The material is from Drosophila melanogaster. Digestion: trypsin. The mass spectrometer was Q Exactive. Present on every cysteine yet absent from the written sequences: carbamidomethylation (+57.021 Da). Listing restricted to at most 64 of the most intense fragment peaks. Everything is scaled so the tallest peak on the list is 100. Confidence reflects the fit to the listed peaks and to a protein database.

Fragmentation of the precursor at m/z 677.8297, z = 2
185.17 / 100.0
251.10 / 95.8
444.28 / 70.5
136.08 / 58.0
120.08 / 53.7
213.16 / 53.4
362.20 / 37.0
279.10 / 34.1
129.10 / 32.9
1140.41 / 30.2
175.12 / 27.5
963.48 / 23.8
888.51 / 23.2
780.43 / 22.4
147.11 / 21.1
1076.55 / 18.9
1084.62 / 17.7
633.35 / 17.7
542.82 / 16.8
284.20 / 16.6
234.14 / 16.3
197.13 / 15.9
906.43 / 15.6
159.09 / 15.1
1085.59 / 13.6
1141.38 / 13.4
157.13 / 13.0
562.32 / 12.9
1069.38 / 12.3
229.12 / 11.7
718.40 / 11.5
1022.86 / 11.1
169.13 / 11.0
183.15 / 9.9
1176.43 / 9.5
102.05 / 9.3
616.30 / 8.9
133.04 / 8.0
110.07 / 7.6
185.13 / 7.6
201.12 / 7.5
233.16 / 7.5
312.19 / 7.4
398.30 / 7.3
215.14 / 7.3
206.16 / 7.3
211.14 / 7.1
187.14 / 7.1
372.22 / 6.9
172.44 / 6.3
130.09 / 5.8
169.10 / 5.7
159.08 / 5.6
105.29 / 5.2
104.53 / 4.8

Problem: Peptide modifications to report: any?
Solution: None to report.

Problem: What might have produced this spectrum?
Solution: DYIDEFQPLSK
Assignment confidence: almost certain, 98%

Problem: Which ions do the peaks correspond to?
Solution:
immonium E	102.05
immonium F	120.08
y1-H2O	129.10
y1-NH3	130.09
immonium Y	136.08
y1	147.11
y2	234.14
a2	251.10
b2	279.10
y4	444.28
y8	963.48
y9	1076.55

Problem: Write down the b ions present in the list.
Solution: b2.

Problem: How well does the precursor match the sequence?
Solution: We calculate m/z 677.8299, so the error is -0.3 ppm.